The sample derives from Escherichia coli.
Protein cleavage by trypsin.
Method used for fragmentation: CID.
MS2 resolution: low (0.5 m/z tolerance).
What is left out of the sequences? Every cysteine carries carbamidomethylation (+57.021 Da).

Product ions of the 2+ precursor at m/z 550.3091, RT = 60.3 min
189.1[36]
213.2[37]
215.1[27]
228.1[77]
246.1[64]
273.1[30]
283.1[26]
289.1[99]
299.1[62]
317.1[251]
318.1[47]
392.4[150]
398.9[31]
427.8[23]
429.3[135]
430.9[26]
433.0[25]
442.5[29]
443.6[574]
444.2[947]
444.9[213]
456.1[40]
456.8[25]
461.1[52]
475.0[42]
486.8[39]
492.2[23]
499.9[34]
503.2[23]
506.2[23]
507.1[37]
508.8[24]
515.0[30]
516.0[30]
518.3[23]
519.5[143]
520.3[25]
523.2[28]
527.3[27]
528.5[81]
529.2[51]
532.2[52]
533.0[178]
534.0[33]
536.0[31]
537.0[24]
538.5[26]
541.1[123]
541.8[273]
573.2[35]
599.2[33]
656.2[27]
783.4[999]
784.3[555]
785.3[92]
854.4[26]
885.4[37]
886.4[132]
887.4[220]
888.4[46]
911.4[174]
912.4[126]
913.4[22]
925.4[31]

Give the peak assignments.
444.2 y4, 573.2 y5, 783.4 y7, 392.4 y7^2, 854.4 y8, 911.4 y9, 189.1 b2, 246.1 b3, 317.1 b4, 527.3 b6, 656.2 b7, 925.4 b10, 228.1 b3-H2O, 299.1 b4-H2O, 289.1 a4, 541.1 parent-H2O^2, 784.3 y7 M+1, 912.4 y9 M+1

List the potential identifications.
{"TSGAPLEGLVR": "near certain, 99%"}